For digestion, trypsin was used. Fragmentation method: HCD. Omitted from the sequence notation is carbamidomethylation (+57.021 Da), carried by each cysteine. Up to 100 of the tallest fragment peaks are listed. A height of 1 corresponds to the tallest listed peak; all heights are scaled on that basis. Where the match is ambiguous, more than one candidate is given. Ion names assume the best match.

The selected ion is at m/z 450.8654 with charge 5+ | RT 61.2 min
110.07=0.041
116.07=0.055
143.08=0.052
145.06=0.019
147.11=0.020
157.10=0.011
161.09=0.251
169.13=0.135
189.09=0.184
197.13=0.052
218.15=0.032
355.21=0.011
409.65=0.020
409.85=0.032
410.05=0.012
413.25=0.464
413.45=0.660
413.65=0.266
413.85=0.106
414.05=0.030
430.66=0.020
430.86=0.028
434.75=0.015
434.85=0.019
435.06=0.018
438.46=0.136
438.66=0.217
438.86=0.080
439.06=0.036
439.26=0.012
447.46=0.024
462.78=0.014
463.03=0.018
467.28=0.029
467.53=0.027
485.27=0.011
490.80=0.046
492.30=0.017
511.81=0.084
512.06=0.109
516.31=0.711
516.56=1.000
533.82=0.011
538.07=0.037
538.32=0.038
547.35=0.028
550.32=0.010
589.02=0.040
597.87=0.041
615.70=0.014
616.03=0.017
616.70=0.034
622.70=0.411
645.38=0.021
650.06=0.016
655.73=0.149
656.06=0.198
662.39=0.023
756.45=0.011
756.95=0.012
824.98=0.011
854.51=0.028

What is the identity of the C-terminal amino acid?
Lysine, written K.

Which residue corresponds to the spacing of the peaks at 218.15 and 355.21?
The spacing of 137.06 matches histidine (H), whose residue mass is 137.06.

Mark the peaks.
147.11 y1 +K, 218.15 y2 +A, 355.21 y3 +H, 490.80 y9++, 547.35 y10++ +L, 597.87 y11++ +T, 662.39 y12++ +E, 589.02 y16+++, 622.70 y17+++ +T, 655.73 y18+++ +V, 413.25 y19^5 +P, 430.66 y20^5 +S, 189.09 b2 +TS, 161.09 a2, 447.46 precursor-NH3^5, 110.07 imm H, 413.45 y19^5 isotope, 413.65 y19^5 2nd isotope, 413.85 y19^5 3rd isotope, 430.86 y20^5 isotope, 656.06 y18+++ isotope

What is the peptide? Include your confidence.
TSPVTARTLETLIRLATAHAK
ID confidence: 99%